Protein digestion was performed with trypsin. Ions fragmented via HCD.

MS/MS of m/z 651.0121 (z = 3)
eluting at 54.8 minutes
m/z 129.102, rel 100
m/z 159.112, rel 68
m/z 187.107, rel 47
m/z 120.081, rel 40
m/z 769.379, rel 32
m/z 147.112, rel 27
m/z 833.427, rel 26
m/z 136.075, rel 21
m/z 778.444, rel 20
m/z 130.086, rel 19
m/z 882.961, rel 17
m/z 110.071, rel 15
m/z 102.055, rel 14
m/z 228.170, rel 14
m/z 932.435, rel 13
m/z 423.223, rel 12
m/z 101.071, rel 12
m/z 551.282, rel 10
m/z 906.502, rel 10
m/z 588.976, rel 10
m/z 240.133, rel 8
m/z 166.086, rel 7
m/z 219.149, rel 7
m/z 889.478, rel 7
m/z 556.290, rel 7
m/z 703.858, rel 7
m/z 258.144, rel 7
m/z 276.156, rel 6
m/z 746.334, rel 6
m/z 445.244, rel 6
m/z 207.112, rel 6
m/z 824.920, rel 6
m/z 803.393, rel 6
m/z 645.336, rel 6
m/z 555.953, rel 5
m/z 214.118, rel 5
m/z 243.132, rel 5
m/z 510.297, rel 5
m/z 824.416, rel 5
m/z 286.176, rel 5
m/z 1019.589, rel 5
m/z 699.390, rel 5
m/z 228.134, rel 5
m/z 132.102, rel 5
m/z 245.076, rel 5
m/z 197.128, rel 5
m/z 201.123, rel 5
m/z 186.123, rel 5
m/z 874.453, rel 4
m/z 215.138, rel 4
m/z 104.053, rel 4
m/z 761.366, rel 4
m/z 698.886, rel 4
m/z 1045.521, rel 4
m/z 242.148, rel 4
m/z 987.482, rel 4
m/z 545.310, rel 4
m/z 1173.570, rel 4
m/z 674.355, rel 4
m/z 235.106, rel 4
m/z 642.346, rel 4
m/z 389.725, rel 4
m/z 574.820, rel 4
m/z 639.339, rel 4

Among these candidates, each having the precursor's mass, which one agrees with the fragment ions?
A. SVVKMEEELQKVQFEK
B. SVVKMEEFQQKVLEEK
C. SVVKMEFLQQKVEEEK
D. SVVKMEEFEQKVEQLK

A
Matched b and y ions stand at 23 for A, 13 for B, 13 for C and 12 for D.

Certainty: 0.99
Explained peaks:
- 147.112: y1
- 276.156: y2
- 423.223: y3
- 551.282: y4
- 778.444: y6
- 389.725: y6++
- 906.502: y7
- 1019.589: y8
- 510.297: y8++
- 574.820: y9++
- 639.339: y10++
- 703.858: y11++
- 769.379: y12++
- 833.427: y13++
- 555.953: y13+++
- 882.961: y14++
- 588.976: y14+++
- 187.107: b2
- 286.176: b3
- 545.310: b5
- 674.355: b6
- 803.393: b7
- 932.435: b8
- 1045.521: b9
- 1173.570: b10
- 129.102: y1-H2O
- 130.086: y1-NH3
- 258.144: y2-H2O
- 889.478: y7-NH3
- 445.244: y7-NH3++
- 824.416: y13-H2O++
- 824.920: y13-NH3++
- 874.453: y14-NH3++
- 159.112: a2
- 645.336: prec-NH3+++
- 215.138: int. EL-CO
- 228.134: int. VQ
- 228.170: int. VK
- 242.148: int. LQ
- 243.132: int. EL
- 101.071: Imm-Q
- 102.055: Imm-E
- 104.053: Imm-M
- 120.081: Imm-F
- 556.290: y13+++ isotope